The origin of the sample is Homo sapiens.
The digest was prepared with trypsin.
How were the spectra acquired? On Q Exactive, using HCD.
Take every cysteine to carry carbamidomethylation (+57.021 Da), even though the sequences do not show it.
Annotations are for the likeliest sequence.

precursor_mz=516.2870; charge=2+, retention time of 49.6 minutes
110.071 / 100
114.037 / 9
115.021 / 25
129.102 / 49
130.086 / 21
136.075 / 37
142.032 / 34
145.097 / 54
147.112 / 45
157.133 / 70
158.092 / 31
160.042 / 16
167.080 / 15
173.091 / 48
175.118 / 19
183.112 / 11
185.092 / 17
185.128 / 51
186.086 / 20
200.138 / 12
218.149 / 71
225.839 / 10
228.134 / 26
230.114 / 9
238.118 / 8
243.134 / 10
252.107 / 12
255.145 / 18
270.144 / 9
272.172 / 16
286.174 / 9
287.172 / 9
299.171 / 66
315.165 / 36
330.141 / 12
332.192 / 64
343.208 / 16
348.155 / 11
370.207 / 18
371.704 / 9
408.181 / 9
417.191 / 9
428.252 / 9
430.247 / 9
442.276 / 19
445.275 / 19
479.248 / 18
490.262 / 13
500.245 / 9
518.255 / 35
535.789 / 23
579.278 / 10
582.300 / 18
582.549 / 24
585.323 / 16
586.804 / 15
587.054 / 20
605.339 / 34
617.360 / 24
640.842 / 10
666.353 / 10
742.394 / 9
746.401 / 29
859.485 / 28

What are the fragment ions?
147.112 (y1+ +K) | 218.149 (y2+ +A) | 332.192 (y3+ +N) | 445.275 (y4+ +L) | 617.360 (y6+ +TA) | 746.401 (y7+ +E) | 859.485 (y8+ +L) | 430.247 (y8++) | 173.091 (b2+ +TA) | 286.174 (b3+ +L) | 129.102 (y1-H2O+) | 130.086 (y1-NH3+) | 200.138 (y2-H2O+) | 315.165 (y3-NH3+) | 428.252 (y4-NH3+) | 145.097 (a2+) | 299.171 (int ALN) | 370.207 (int ALNA)

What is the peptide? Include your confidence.
TALETALNAK - very strong

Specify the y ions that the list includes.
y1, y2, y3, y4, y6, y7 and y8.